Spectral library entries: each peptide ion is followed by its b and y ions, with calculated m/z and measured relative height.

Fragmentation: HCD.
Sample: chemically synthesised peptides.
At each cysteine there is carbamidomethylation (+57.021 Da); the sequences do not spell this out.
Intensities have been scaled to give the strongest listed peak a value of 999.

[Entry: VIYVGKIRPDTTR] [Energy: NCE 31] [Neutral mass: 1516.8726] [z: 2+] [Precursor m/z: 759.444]
| Product m/z | relative abundance | Annotation |
| ---: | ---: | ---: |
| 175.1190 | 340 | y1 |
| 213.1598 | 200 | b2 |
| 376.2231 | 250 | b3 |
| 377.2143 | 999 | y3 |
| 475.2915 | 50 | b4 |
| 522.3015 | 50 | y9++ |
| 571.8356 | 60 | y10++ |
| 589.2940 | 200 | y5 |
| 653.3673 | 200 | y11++ |
| 709.9094 | 30 | y12++ |
| 773.4920 | 70 | b7 |
| 929.5931 | 120 | b8 |
| 1043.5956 | 40 | y9 |
| 1141.6729 | 819 | b10 |
| 1142.6641 | 390 | y10 |
| 1343.7682 | 90 | b12 |

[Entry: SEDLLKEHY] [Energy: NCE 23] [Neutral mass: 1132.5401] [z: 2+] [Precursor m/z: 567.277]
| Product m/z | relative abundance | Annotation |
| ---: | ---: | ---: |
| 182.0812 | 999 | y1 |
| 217.0819 | 749 | b2 |
| 319.1401 | 250 | y2 |
| 332.1089 | 749 | b3 |
| 445.1929 | 250 | b4 |
| 459.2400 | 749 | y7++ |
| 476.7404 | 999 | b8++ |
| 558.2770 | 749 | b5 |
| 576.2776 | 500 | y4 |
| 689.3617 | 749 | y5 |
| 802.4457 | 250 | y6 |
| 917.4727 | 749 | y7 |

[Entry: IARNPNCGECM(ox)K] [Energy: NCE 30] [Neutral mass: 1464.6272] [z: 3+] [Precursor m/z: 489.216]
| Product m/z | relative abundance | Annotation |
| ---: | ---: | ---: |
| 147.1128 | 100 | y1 |
| 185.1284 | 100 | b2 |
| 276.6663 | 60 | b5++ |
| 294.1482 | 110 | y2 |
| 333.6877 | 190 | b6++ |
| 341.2296 | 110 | b3 |
| 400.6404 | 150 | y6++ |
| 413.7031 | 90 | b7++ |
| 454.1789 | 270 | y3 |
| 455.2725 | 669 | b4 |
| 506.1883 | 130 | y8++ |
| 583.2214 | 140 | y4 |
| 640.2429 | 519 | y5 |
| 641.2603 | 370 | y10++ |
| 660.2681 | 20 | b11++ |
| 666.3682 | 350 | b6 |
| 676.7789 | 999 | y11++ |
| 800.2736 | 370 | y6 |
| 914.3165 | 60 | y7 |

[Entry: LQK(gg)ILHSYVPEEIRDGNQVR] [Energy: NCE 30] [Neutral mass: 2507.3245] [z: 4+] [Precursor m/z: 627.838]
| Product m/z | relative abundance | Annotation |
| ---: | ---: | ---: |
| 175.1190 | 50 | y1 |
| 242.1499 | 170 | b2 |
| 402.2459 | 10 | y3 |
| 424.2610 | 50 | b6++ |
| 438.2250 | 110 | y11+++ |
| 467.7771 | 30 | b7++ |
| 479.2649 | 240 | y8++ |
| 484.2878 | 70 | b3 |
| 543.7861 | 80 | y9++ |
| 549.3087 | 40 | b8++ |
| 573.3104 | 90 | y5 |
| 597.3719 | 30 | b4 |
| 598.8430 | 50 | b9++ |
| 600.2992 | 150 | y15+++ |
| 608.3074 | 40 | y10++ |
| 637.9939 | 60 | y16+++ |
| 656.8339 | 859 | y11++ |
| 675.6886 | 90 | y17+++ |
| 688.3373 | 20 | y6 |
| 706.3680 | 170 | y12++ |
| 710.4559 | 20 | b5 |
| 756.4012 | 999 | y18+++ |
| 787.8997 | 220 | y13++ |
| 799.0874 | 270 | y19+++ |
| 831.4157 | 509 | y14++ |
| 847.5148 | 10 | b6 |
| 899.9452 | 160 | y15++ |
| 956.4872 | 120 | y16++ |
| 1013.0292 | 30 | y17++ |
| 1097.6102 | 20 | b8 |
| 1196.6786 | 20 | b9 |